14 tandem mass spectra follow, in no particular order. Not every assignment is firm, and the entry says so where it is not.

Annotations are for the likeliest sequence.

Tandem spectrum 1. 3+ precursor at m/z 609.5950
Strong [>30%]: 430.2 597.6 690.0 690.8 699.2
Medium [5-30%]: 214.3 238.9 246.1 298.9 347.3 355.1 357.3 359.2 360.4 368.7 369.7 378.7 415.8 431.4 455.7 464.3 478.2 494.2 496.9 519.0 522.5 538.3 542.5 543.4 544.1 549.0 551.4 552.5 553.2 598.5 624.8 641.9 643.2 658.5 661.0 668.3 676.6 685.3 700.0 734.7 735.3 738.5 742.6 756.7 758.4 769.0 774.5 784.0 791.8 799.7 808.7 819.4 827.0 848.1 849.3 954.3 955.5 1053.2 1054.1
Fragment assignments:
y2 +AR: 246.1
y3 +L: 359.2
y4 +A: 430.2
y8: 774.5
y10(2+) +NV: 494.2
y11(2+) +S: 538.3
b8: 954.3
b9 +V: 1053.2
b13(2+): 699.2
b14(2+) +A: 734.7
b15(2+) +L: 791.8
b16(2+) +A: 827.0
b13-H2O(2+): 690.0
b15-H3PO4(2+): 742.6
b8 M+1: 955.5
Sequences that fit:
- LY[Phospho]DS[Phospho]GGSNVGSSIALAR, fair, 70%
- LYDS[Phospho]GGS[Phospho]NVGSSIALAR, speculative, 20%
Neutral mass: 1825.763 Da

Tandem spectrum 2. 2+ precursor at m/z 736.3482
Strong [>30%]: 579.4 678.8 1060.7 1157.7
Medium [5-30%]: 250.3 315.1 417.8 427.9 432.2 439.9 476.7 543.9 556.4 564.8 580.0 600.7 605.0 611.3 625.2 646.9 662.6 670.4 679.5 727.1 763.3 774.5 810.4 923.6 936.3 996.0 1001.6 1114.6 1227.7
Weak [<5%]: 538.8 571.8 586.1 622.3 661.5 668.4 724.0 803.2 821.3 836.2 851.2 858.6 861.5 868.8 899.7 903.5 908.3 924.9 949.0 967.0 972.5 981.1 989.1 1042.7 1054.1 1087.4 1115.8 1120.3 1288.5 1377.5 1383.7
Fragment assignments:
y6: 763.3
y7(2+) +A: 417.8
y9 +PE: 1060.7
y10 +P: 1157.7
y10(2+): 579.4
b2 +S[Phospho]M[Oxidation]: 315.1
y9-H2O: 1042.7
b6-H3PO4: 611.3
b7-H3PO4: 774.5
b9-H3PO4: 1001.6
b10-H3PO4: 1114.6
b11-H3PO4: 1227.7
precursor-H2O(2+): 727.1
Sequences that fit:
- S[Phospho]M[Oxidation]PPEAYNLLLK, firm, 98%
Monoisotopic mass: 1470.6830 Da
Mass error: -0.8 ppm
Neutral mass: 1470.682 Da

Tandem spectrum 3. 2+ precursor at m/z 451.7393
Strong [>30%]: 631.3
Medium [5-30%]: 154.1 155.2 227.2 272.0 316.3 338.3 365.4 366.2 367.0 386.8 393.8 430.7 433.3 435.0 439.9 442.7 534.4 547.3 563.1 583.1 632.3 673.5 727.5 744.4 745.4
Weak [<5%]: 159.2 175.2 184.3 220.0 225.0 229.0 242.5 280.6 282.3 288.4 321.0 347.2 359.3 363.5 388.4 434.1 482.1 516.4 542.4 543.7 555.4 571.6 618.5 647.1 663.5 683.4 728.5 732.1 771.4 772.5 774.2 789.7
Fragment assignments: no ion series assigned
Sequences that fit: unknown
Neutral mass: 901.464 Da

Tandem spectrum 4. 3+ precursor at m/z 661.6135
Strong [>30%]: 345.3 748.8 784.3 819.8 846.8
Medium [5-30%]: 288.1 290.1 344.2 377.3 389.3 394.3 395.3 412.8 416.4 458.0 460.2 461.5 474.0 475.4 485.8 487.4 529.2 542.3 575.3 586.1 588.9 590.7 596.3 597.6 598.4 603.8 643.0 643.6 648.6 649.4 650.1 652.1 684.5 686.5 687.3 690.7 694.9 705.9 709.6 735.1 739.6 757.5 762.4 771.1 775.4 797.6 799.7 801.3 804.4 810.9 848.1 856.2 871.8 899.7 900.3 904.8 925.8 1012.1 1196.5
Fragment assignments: no ion series assigned
Sequences that fit: not identified
Neutral mass: 1981.819 Da

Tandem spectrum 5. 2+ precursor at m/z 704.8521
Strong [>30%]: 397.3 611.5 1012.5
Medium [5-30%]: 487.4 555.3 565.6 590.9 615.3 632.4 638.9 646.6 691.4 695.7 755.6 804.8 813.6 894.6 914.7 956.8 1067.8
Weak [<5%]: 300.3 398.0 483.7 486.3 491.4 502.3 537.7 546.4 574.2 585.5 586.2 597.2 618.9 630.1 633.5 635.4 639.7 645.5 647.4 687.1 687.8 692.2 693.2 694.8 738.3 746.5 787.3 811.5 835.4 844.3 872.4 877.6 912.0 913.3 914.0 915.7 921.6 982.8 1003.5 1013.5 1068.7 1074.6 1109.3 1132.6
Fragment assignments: no ion series assigned
Sequences that fit: no confident match
Neutral mass: 1407.690 Da

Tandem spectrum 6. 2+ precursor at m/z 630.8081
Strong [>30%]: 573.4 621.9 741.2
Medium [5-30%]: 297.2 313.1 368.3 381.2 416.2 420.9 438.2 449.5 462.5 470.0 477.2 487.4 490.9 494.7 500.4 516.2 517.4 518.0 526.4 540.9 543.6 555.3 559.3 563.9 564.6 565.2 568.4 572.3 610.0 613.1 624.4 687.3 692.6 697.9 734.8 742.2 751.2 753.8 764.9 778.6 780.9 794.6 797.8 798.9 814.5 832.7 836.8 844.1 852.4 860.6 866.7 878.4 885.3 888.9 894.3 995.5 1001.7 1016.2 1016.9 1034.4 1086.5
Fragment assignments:
y3 +LQR: 416.2
y5 +AH: 624.4
y8(2+) +NLE: 490.9
b9: 1086.5
b3-H3PO4: 297.2
b8-H3PO4: 860.6
b9-H3PO4(2+): 494.7
precursor-H2O(2+): 621.9
Sequences that fit:
- S[Phospho]LNLEAHLQR, good, 95%
Monoisotopic mass: 1259.6024 Da
Mass error: -0.6 ppm
Neutral mass: 1259.602 Da

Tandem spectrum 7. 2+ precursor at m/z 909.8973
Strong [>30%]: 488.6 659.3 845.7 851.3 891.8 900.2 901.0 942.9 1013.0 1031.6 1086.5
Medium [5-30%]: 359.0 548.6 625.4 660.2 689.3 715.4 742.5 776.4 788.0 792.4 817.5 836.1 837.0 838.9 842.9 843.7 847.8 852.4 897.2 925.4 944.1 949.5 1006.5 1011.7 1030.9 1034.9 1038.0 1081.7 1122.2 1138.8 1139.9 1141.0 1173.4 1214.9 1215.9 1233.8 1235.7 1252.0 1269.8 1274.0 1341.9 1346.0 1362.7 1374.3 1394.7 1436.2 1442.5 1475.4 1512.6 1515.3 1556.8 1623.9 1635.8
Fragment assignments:
y7: 776.4
y10 +SPA: 1031.6
b6: 659.3
y15-H3PO4: 1512.6
y16-H2O(2+): 845.7
b3-NH3: 359.0
Sequences that fit:
- [Gln->pyro-Glu]-QPS[Phospho]AVLESPAGQSDDVR, tentative, 50%
- anything else, tentative, 50%
Neutral mass: 1817.780 Da

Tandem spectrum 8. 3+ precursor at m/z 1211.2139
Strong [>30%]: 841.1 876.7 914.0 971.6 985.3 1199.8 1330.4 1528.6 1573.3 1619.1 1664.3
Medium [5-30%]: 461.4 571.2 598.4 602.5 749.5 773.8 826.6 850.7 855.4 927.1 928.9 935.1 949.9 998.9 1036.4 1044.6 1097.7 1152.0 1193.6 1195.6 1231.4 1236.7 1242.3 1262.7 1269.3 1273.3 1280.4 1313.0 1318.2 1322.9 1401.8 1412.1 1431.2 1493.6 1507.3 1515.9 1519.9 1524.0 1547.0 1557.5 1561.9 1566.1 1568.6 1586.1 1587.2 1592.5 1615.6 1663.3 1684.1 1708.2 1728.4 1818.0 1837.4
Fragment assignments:
y5: 461.4
y9: 971.6
y15(2+): 749.5
y20(2+): 914.0
y22(2+) +AA: 985.3
y27(2+): 1195.6
y33(2+): 1515.9
y34(2+) +D: 1573.3
b7: 602.5
b37-H2O(2+): 1663.3
Sequences that fit:
- ASAGVTDLGTTST[Phospho]PPGGLAAGAGSGPGLASTS[Phospho]M[Oxidation]PVTAGGR, speculative, 20%
- ASAGVTDLGTT[Phospho]STPPGGLAAGAGSGPGLASTS[Phospho]M[Oxidation]PVTAGGR, speculative, 10%
- AS[Phospho]AGVTDLGTTSTPPGGLAAGAGSGPGLASTS[Phospho]M[Oxidation]PVTAGGR, speculative, 10%
- ASAGVTDLGT[Phospho]TSTPPGGLAAGAGSGPGLASTS[Phospho]M[Oxidation]PVTAGGR, speculative, 10%
- anything else, tentative, 50%
Neutral mass: 3630.620 Da

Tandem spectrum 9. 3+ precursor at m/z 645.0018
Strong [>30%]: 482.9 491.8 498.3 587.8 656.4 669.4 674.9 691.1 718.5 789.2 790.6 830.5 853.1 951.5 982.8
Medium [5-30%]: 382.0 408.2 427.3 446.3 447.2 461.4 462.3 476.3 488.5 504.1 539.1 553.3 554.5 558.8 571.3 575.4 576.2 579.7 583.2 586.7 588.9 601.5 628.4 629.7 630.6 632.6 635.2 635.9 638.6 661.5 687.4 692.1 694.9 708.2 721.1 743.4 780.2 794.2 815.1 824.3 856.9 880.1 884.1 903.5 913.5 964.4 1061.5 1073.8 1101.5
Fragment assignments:
y4: 498.3
y6 +AS: 656.4
y10: 982.8
y10(2+): 491.8
y16(2+): 789.2
b6: 628.4
b9 +S[Phospho]GV: 951.5
b14(2+): 674.9
b15(2+) +S: 718.5
b15-H3PO4(2+): 669.4
b18(2+) or y18-H2O(2+): 880.1
Sequences that fit:
- RLSDGVS[Phospho]GVPASAASPLLR, tentative, 60%
- RLS[Phospho]DGVSGVPASAASPLLR, speculative, 20%
- anything else, speculative, 20%
Neutral mass: 1931.984 Da

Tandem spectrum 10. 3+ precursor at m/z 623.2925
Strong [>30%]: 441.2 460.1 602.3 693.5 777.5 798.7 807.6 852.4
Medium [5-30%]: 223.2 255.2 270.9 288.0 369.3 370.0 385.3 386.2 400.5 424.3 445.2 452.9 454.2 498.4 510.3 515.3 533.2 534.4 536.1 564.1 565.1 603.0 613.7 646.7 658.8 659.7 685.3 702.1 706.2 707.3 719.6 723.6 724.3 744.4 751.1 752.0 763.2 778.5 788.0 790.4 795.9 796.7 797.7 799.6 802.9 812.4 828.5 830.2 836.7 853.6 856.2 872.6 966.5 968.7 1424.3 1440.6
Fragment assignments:
y3 +NRR: 445.2
y3(2+): 223.2
y4(2+) +E: 288.0
y7(2+) +NTE: 460.1
y10(2+) +GVE: 602.3
y11(2+) +I: 658.8
y14(2+) +LDS[Phospho]: 856.2
b3 +RLD: 385.3
b9(2+): 533.2
y5-H2O: 685.3
y8-H2O(2+): 515.3
y12-H3PO4(2+): 693.5
y13-H3PO4(2+): 751.1
y14-H3PO4(2+): 807.6
b4-H3PO4: 454.2
b8-H3PO4: 852.4
b9-H3PO4: 966.5
b10-H3PO4(2+): 534.4
b14-H3PO4(2+): 798.7
Sequences that fit:
- RLDS[Phospho]IGVENTEENRR, fair, 80%
- RLDSIGVENT[Phospho]EENRR, speculative, 15%
Neutral mass: 1866.856 Da

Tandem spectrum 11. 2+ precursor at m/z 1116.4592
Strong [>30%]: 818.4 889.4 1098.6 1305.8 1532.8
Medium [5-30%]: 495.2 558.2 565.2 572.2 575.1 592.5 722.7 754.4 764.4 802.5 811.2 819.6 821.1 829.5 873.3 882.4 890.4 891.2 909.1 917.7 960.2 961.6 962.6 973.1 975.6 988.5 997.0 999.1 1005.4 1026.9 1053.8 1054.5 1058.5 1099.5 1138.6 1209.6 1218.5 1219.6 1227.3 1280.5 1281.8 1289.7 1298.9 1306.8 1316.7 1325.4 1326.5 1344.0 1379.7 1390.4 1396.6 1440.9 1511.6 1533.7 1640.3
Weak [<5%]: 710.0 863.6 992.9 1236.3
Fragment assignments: no ion series assigned
Sequences that fit: none found
Neutral mass: 2230.904 Da

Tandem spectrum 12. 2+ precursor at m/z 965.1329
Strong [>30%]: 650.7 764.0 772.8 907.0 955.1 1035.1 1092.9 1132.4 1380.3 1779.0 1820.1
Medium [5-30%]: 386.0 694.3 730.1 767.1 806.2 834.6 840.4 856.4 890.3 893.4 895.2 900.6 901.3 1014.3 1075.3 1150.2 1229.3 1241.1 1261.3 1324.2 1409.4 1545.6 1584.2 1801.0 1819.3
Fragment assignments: no ion series assigned
Sequences that fit: unknown
Neutral mass: 1928.251 Da

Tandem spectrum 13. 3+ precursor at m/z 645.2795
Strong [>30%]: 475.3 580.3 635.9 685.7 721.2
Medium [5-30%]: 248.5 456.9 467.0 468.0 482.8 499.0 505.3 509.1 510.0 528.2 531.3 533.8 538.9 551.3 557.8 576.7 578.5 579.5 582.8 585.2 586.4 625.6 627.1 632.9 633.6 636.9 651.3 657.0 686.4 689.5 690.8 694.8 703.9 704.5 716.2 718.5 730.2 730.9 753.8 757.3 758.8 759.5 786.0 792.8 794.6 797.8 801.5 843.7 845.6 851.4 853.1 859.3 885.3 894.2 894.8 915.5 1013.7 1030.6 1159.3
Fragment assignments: no ion series assigned
Sequences that fit: no reliable match
Neutral mass: 1932.817 Da

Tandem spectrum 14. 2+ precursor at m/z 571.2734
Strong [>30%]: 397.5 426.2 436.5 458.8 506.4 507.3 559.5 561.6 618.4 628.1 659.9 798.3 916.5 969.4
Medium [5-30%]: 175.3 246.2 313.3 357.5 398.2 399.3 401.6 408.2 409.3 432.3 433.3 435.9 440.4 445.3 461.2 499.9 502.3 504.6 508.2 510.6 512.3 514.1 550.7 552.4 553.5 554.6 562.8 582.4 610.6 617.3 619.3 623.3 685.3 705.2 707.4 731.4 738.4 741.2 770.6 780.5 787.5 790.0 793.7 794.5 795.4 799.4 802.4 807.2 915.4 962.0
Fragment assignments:
y1 +R: 175.3
y2 +A: 246.2
y3 +W: 432.3
y5 +VS: 618.4
y6 +L: 731.4
y7 +A: 802.4
y8 +S[Phospho]: 969.4
b6: 623.3
y4-NH3: 502.3
y8-H3PO4(2+): 436.5
b5-H3PO4: 426.2
b8-H3PO4: 798.3
y5 M+1: 619.3
b8-H3PO4 M+1: 799.4
Sequences that fit:
- TAS[Phospho]ALVSWAR, tentative, 50%
- T[Phospho]ASALVSWAR, tentative, 50%
Neutral mass: 1140.532 Da

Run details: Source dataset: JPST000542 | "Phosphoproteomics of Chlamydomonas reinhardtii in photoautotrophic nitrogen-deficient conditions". Protein cleavage by trypsin. Acquired on LTQ Orbitrap. Fragment masses are of low resolution, good to about 0.5 m/z.